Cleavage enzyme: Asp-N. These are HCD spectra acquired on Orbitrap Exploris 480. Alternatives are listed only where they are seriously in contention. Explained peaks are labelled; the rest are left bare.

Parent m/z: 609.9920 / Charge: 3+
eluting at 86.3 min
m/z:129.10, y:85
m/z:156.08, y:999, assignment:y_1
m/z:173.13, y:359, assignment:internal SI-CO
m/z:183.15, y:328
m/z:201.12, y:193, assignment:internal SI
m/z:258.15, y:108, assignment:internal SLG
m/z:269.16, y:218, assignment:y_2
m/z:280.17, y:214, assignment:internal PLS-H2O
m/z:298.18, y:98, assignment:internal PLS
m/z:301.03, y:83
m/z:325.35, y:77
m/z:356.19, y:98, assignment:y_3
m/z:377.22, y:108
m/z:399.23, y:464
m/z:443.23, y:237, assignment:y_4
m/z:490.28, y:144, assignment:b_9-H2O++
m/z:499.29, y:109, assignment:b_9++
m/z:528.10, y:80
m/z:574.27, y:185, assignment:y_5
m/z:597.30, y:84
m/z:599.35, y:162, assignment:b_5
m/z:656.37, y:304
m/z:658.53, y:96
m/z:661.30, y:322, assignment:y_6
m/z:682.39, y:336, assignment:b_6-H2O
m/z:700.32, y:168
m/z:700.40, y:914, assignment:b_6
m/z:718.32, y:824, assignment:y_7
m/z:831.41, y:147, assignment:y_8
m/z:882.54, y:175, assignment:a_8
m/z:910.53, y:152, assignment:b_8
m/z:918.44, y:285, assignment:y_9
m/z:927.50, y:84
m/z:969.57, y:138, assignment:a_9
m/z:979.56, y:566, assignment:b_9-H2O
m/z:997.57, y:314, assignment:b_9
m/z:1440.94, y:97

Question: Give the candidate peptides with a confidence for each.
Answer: LERSITPLSLGSMSSLH (99%)